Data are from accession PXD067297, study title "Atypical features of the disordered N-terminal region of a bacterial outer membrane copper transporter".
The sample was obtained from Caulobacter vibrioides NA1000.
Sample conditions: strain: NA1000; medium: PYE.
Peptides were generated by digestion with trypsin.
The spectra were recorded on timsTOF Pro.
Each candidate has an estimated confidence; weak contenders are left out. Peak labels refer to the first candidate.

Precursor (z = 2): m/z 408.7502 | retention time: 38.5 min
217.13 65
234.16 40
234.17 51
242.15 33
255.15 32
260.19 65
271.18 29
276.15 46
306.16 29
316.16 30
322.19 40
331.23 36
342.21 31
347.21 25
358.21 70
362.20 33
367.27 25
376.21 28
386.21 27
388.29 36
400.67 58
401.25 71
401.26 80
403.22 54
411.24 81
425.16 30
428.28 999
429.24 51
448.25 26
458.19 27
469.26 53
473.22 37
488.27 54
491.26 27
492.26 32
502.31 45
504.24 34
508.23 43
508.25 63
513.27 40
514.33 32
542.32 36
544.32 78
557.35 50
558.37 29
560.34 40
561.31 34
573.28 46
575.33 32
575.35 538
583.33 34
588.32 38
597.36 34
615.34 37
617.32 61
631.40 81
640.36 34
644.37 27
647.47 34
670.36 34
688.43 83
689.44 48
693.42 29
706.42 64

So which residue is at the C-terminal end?
That is lysine (K).

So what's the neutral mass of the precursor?
815.486 Da, found by subtracting 1.00728 from the m/z and multiplying the difference by 2.

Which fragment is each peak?
y(2) (260.19); y(3) (331.23); y(4) (428.28); y(5) (575.35); y(6) (688.43); b(3) (242.15); int. FPA (316.16); int. LFP (358.21)

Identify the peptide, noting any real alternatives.
  GALFPALK (almost certain)

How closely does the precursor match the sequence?
That is an error of -5.7 ppm, since the calculated m/z is 408.7525.